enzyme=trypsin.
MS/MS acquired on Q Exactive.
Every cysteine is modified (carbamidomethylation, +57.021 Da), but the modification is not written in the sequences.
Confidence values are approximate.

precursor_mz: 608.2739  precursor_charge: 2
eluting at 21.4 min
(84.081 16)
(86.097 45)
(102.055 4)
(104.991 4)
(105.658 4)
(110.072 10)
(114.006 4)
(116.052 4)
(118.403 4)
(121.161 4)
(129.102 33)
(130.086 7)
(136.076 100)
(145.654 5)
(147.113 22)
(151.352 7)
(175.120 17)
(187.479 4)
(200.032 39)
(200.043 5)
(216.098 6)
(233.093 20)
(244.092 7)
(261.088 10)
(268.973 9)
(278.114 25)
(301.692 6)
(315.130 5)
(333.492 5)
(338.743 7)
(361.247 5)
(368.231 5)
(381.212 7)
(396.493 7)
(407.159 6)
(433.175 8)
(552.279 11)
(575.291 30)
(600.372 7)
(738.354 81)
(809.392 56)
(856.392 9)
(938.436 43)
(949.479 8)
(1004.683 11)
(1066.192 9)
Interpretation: YNEAYSNAQR - 99%
Mods: none
Chemical formula: C51H74N16O19
Calculated mass: 1214.5316 Da
Precursor mass error: +1.3 ppm
Matched intensity: 53%
Bonds covered: 5 of 9
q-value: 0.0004
Observed mass: 1214.533 Da
Fragment matches:
102.055: imm(E)
136.076: imm(Y)
175.120: y1
216.098: int NE-CO
244.092: int NE
261.088: b2-NH3
278.114: b2
315.130: int NEA
407.159: b3
575.291: y5
738.354: y6
809.392: y7
938.436: y8